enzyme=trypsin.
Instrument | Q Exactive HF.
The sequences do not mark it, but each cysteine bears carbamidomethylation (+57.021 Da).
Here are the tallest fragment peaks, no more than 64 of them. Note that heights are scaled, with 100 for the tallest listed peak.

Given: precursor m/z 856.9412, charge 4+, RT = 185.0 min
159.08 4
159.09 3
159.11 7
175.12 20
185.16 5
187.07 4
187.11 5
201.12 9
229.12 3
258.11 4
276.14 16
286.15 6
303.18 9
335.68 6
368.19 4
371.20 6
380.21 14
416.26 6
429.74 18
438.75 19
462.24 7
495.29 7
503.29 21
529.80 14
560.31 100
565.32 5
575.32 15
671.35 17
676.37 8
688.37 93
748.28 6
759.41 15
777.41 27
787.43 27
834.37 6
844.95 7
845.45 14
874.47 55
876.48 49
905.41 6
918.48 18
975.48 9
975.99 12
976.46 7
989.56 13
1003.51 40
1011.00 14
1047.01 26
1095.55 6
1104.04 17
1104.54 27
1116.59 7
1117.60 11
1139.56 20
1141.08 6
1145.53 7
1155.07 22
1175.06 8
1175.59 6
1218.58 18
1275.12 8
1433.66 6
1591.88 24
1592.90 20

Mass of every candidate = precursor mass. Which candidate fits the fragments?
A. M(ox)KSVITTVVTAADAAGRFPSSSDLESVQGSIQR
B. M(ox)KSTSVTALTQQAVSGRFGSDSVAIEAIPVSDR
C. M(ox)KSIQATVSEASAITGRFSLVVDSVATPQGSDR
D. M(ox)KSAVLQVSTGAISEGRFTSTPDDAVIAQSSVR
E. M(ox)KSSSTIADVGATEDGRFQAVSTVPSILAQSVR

Answer: A
The matched b and y ions number 26 for A, 2 for B, 3 for C, 2 for D and 3 for E.

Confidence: secure, 99%
Annotation: internal-AD-CO = 159.08, internal-SV-CO = 159.11, y1 = 175.12, internal-AD = 187.07, internal-SV = 187.11, internal-TV = 201.12, internal-DL = 229.12, internal-AAD = 258.11, b2 = 276.14, y2-NH3 = 286.15, y2 = 303.18, y6-H2O++ = 335.68, b7-H2O++ = 380.21, y3 = 416.26, b8-H2O++ = 429.74, b8++ = 438.75, b4 = 462.24, y4 = 503.29, b10-H2O++ = 529.80, y5 = 560.31, b11-H2O++ = 565.32, b5 = 575.32, b6 = 676.37, y6 = 688.37, b7-H2O = 759.41, b7 = 777.41, y7 = 787.43, b17++ = 844.95, b17++ isotope = 845.45, y8 = 874.47, b8 = 876.48, b18++ = 918.48, y18++ = 975.48, y9 = 1003.51, y19++ = 1011.00, y21++ = 1104.04, y21++ isotope = 1104.54, y10 = 1116.59, y22++ = 1139.56, b23++ = 1155.07, y23++ = 1175.06, y25++ = 1275.12